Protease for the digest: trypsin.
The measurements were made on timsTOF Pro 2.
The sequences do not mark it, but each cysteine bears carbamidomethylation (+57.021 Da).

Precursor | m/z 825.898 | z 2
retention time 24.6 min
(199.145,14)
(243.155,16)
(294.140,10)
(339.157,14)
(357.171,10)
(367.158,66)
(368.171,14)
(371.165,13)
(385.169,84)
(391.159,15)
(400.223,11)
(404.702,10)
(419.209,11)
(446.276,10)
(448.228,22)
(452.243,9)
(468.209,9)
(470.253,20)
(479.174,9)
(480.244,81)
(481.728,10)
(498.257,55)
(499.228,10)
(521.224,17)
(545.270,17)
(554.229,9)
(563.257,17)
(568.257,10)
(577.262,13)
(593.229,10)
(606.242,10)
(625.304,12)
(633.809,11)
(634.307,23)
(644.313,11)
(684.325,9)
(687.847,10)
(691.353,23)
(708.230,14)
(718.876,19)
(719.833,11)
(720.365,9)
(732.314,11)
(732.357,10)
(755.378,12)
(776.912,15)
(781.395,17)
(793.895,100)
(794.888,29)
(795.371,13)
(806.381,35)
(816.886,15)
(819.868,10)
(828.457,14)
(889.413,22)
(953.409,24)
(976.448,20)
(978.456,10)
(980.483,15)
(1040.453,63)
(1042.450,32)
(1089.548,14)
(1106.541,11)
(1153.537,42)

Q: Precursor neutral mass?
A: The m/z less the proton mass (1.00728), all multiplied by 2, is 1649.781 Da.

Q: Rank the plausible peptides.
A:
  (-17.03)-QTATILSM(+15.99)DKDCLR (confidence 99%)

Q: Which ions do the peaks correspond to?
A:
b4-H2O	367.158
b4	385.169
int. M(+15.99)DK	391.159
y3	448.228
y7-H2O(2+)	468.209
b5-H2O	480.244
b5	498.257
y9-CH4SO(2+)	545.270
y4	563.257
y9-H2O(2+)	568.257
y9(2+)	577.262
y10-NH3(2+)	625.304
y10(2+)	633.809
y11(2+)	684.325
y5	691.353
precursor-CH4SO(2+)	793.895
y6	806.381
precursor-H2O(2+)	816.886
y7-CH4SO	889.413
y7	953.409
y8-CH4SO	976.448
y8	1040.453
y9	1153.537

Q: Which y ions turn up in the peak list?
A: y3, y4, y5, y6, y7, y8, y9, y10 and y11.

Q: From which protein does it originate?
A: GTP-binding protein 1 (Gtpbp1, O08582), residues 520 to 533.

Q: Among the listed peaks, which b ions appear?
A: b4 and b5.